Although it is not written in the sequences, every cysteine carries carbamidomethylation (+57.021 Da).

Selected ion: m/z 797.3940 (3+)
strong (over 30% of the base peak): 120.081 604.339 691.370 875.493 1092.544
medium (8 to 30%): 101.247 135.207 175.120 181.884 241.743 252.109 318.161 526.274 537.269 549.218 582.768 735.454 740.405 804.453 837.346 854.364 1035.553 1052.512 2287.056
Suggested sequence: FLHNPDAAQGFVGCALSSTIQR via the M+1 peak 85%
Modifications: only the fixed ones
Calculated monoisotopic mass: 2388.1645 Da
Explained intensity: 59%
Bond coverage: 6 of 21
Protein match: Methanethiol oxidase (SELENBP1, Q13228)
Protein's organism: Homo sapiens
Measured neutral mass: 2389.160 Da (M+1 peak)
Residues whose order the peaks leave open: F1-V12, G13-C14, S18-Q21
Assigned peaks:
- 175.120: y1
- 604.339: y5
- 691.370: y6
- 804.453: y7
- 875.493: y8
- 1092.544: y10
- 252.109: internal HN
- 120.081: F immonium

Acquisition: This one is from Homo sapiens. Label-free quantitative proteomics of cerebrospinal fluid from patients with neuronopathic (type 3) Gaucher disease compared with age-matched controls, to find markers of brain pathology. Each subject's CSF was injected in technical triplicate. Sample conditions: material: cerebrospinal fluid; method: label-free nanoLC-MS/MS, Q Exactive DDA Top12. Fragment ions were generated by HCD.